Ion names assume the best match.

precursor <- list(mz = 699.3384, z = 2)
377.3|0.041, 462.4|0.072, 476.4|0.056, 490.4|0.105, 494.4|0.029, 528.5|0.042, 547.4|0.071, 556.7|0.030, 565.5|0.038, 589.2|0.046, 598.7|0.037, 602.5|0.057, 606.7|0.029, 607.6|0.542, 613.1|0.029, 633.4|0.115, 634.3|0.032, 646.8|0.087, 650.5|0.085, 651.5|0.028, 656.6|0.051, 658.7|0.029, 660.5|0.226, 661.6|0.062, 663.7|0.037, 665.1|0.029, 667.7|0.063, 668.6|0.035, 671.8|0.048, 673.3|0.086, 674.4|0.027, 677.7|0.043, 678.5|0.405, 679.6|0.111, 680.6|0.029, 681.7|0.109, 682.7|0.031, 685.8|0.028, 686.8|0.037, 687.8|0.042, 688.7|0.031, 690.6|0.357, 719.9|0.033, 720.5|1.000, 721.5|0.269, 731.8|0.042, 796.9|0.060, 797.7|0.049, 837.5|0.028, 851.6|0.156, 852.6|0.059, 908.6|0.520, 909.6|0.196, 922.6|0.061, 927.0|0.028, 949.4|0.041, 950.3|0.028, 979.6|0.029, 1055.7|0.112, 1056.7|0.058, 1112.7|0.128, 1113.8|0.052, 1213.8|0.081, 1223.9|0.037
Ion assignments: {"476.4": "y4", "720.5": "y6", "851.6": "y7", "908.6": "y8", "1055.7": "y9", "528.5": "y9++", "1112.7": "y10", "1213.8": "y11", "607.6": "y11++", "490.4": "b5", "547.4": "b6", "678.5": "b7", "922.6": "b9", "979.6": "b10", "1223.9": "b12", "660.5": "b7-H2O", "462.4": "a5", "650.5": "a7", "690.6": "prec-H2O++", "661.6": "b7-H2O isotope", "679.6": "b7 isotope", "721.5": "y6 isotope", "852.6": "y7 isotope", "909.6": "y8 isotope", "1056.7": "y9 isotope", "1113.8": "y10 isotope"}
Rank 1: AITGFGMPM[Oxidation]GPFR
Probability correct: 0.99
Mods: oxidation on M9; Chemical formula: C63H96N16O16S2; Calculated mass: 1396.6632 Da; Mass error: -0.7 ppm; Share of listed intensity explained: 75%; Cleavages seen: 9 of 12; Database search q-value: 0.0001

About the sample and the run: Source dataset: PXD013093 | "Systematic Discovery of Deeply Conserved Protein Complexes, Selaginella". Biological source: Selaginella moellendorffii. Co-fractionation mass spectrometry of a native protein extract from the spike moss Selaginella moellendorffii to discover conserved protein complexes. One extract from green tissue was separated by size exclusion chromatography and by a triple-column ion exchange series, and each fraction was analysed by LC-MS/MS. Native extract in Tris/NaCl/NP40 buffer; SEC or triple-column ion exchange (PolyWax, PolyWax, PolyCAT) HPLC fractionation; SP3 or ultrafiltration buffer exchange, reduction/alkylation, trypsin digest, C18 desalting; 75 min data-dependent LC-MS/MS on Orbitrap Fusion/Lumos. Sample details: run type: fraction series; material: green tissue; extract: native protein extract, size exclusion chromatography; fraction: SEC fraction 26. Digest: trypsin. Mass spectrometer: Orbitrap Fusion Lumos. MS2 resolution: low (0.5 m/z tolerance).